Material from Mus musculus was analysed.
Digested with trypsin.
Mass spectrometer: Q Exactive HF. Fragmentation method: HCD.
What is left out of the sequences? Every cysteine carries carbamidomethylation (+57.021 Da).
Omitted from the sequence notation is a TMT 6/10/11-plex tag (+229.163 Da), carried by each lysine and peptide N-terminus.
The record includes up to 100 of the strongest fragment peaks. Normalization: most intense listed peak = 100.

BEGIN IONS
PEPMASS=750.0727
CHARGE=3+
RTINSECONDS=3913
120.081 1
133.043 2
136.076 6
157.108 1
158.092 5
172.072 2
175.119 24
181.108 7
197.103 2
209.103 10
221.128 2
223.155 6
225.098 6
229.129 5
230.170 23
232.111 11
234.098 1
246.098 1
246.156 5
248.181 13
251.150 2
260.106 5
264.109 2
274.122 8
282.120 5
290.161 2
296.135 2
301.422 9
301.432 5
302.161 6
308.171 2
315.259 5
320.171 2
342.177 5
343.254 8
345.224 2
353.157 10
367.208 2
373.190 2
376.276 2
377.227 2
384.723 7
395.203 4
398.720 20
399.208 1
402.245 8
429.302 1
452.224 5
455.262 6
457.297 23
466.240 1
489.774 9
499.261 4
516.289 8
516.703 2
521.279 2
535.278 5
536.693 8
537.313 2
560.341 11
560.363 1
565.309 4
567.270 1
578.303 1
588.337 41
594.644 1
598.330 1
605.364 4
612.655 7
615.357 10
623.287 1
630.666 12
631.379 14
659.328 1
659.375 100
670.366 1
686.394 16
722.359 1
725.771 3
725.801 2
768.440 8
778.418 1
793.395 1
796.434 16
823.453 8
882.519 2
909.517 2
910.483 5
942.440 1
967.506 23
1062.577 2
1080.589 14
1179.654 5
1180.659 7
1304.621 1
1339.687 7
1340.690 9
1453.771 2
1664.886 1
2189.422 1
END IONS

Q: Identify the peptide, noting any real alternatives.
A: {"INMAHLCVIGSHAVNGVAR": 0.99}

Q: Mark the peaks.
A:
- immonium C(cam), 133.043
- y1-H2O, 157.108
- y1-NH3, 158.092
- int NG, 172.072
- y1, 175.119
- int AH-CO, 181.108
- int SH-CO, 197.103
- int AH, 209.103
- int HL-CO, 223.155
- int SH, 225.098
- y2-NH3, 229.129
- cleaved tag, 230.170
- int CV-CO, 232.111
- y2, 246.156
- int HL, 251.150
- int CV, 260.106
- int GSH-H2O, 264.109
- int LC, 274.122
- int GSH, 282.120
- int SHA, 296.135
- int HAV, 308.171
- a1, 315.259
- int AVNG, 342.177
- b1, 343.254
- y3, 345.224
- int GSHA, 353.157
- int LCV, 373.190
- int IGSH, 395.203
- b5++, 398.720
- y4, 402.245
- a2, 429.302
- b6++, 455.262
- b2, 457.297
- y5-NH3, 499.261
- y5, 516.289
- b7++, 535.278
- a3, 560.341
- b3, 588.337
- y6-NH3, 598.330
- y6, 615.357
- a4, 631.379
- b4, 659.375
- y7, 686.394
- a5, 768.440
- b5-H2O, 778.418
- b5, 796.434
- y8, 823.453
- b6, 909.517
- y9, 910.483
- y10, 967.506
- y11-H2O, 1062.577
- y11, 1080.589
- y12, 1179.654
- y12 M+1, 1180.659
- y13, 1339.687
- y13 M+1, 1340.690

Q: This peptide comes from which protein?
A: Glycogen phosphorylase, brain form (Pygb, Q8CI94), residues 440 to 458.

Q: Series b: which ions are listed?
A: b1, b2, b3, b4, b5, b6 and b7.